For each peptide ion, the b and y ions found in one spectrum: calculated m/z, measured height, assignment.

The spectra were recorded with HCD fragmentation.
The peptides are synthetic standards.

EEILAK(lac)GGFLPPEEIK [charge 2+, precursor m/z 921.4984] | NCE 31
147.11 181 y1
259.09 325 b2
260.20 88 y2
372.18 360 b3
485.26 97 b4
556.30 79 b5
615.33 78 y5
643.85 13 y11(2+)
679.37 28 y12(2+)
712.39 999 y6
756.41 67 b6
813.44 5 b7
825.47 85 y7
848.45 4 b15(2+)
870.46 54 b8
972.54 74 y8
1017.53 26 b9
1029.56 81 y9
1086.58 282 y10
1130.61 17 b10
1286.70 139 y11
1324.71 6 b12
1357.74 90 y12
1470.82 13 y13

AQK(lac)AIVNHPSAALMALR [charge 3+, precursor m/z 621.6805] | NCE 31
175.12 248 y1
200.10 480 b2
288.20 40 y2
342.21 29 b6(2+)
359.24 87 y3
400.22 384 b3
465.27 190 y9(2+)
471.26 135 b4
490.28 122 y4
533.79 192 y10(2+)
584.34 31 b5
590.82 189 y11(2+)
603.36 67 y5
640.35 251 y12(2+)
674.40 57 y6
683.41 40 b6
696.89 262 y13(2+)
732.41 375 y14(2+)
745.44 65 y7
797.45 10 b7
832.47 604 y15(2+)
832.47 604 y8
896.50 15 y16(2+)
929.52 999 y9
934.51 15 b8
1066.58 72 y10
1180.63 70 y11
1279.69 25 y12
1392.78 33 y13

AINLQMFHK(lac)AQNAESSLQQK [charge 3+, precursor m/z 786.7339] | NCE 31
138.09 12 y2(2+)
147.11 295 y1
185.13 899 b2
275.17 370 y2
299.17 999 b3
403.23 300 y3
412.26 334 b4
445.73 68 y8(2+)
516.31 326 y4
540.31 174 b5
578.30 65 b9(2+)
603.35 275 y5
671.35 296 b6
677.85 50 b11(2+)
690.38 569 y6
702.36 22 y12(2+)
734.87 55 b12(2+)
770.89 238 y13(2+)
818.42 19 b7
819.42 485 y7
844.42 27 y14(2+)
890.46 327 y8
909.94 258 y15(2+)
955.48 48 b8
973.97 411 y16(2+)
1004.50 430 y9
1030.52 15 y17(2+)
1042.52 173 b18(2+)
1087.54 245 y18(2+)
1106.54 46 b19(2+)
1132.56 79 y10
1155.60 92 b9
1203.60 323 y11
1226.64 249 b10
1354.69 31 b11
1403.71 268 y12
1540.77 72 y13
1755.85 32 b15

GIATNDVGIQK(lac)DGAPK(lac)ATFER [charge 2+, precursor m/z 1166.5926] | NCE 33
171.11 194 b2
175.12 296 y1
242.15 176 b3
304.16 100 y2
451.23 150 y3
552.28 200 y4
572.27 111 b6
623.31 178 y5
728.36 96 b8
823.43 95 y6
841.44 84 b9
920.48 999 y7
1048.54 671 y9
1163.57 434 y10
1363.69 374 y11
1491.74 599 y12
1661.85 586 y14
1760.92 82 y15

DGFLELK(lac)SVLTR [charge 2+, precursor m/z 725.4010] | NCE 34
173.06 34 b2
175.12 165 y1
276.17 125 y2
320.12 547 b3
388.24 19 y6(2+)
389.25 167 y3
433.21 77 b4
438.23 7 b7(2+)
444.78 36 y7(2+)
488.32 114 y4
562.25 73 b5
575.35 559 y5
675.33 18 b6
775.47 633 y6
888.55 776 y7
1017.59 999 y8
1130.68 421 y9
1277.75 11 y10

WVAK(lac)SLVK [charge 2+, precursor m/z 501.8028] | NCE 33
147.11 123 y1
246.18 88 y2
286.15 100 b2
357.19 12 b3
359.23 4 y6(2+)
359.27 66 y3
446.30 150 y4
557.31 5 b4
646.41 159 y5
717.45 999 y6
816.52 455 y7